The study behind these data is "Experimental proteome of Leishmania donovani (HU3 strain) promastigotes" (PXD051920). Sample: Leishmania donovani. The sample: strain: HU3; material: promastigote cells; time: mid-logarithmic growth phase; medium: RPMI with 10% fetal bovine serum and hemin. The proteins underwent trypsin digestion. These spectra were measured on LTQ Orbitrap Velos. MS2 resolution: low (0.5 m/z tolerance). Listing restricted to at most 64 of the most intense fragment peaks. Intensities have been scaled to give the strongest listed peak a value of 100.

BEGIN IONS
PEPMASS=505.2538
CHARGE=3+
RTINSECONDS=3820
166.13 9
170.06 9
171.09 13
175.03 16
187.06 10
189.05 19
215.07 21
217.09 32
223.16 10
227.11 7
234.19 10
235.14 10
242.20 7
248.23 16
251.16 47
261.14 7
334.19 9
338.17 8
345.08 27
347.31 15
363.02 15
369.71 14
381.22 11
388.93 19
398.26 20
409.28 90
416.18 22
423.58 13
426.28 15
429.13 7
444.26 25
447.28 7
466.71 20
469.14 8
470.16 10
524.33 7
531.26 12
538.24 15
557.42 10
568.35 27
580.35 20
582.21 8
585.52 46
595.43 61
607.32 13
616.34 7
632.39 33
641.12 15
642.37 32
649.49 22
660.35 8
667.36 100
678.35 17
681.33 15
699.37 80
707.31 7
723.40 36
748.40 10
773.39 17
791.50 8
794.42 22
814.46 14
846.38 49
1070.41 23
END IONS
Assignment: TDQVYAIQGEPHR
Reliability: 99%
Mods: none
Formula: C65H100N20O22
Theoretical neutral mass: 1512.7321 Da
Precursor error: +4.9 ppm
Intensity explained: 36%
Backbone bonds with an ion: 11 of 12
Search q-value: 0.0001
From protein: Flagellum targeting protein kharon1, putative (CGC20_19235, A0A3Q8IL75)
Location: 406-418
Taxon: Leishmania donovani
Residues the ladder does not order: P11-H12
Ion assignments: 175.03 (y1), 189.05 (a2), 217.09 (b2), 242.20 (y6^3), 345.08 (b3), 409.28 (y3), 426.28 (b4-18), 444.26 (b4), 538.24 (y4), 585.52 (y10^2), 595.43 (y5), 607.32 (b5), 649.49 (y11^2), 660.35 (b6-18), 678.35 (b6), 707.31 (y12^2), 723.40 (y6), 773.39 (b7-18), 791.50 (b7)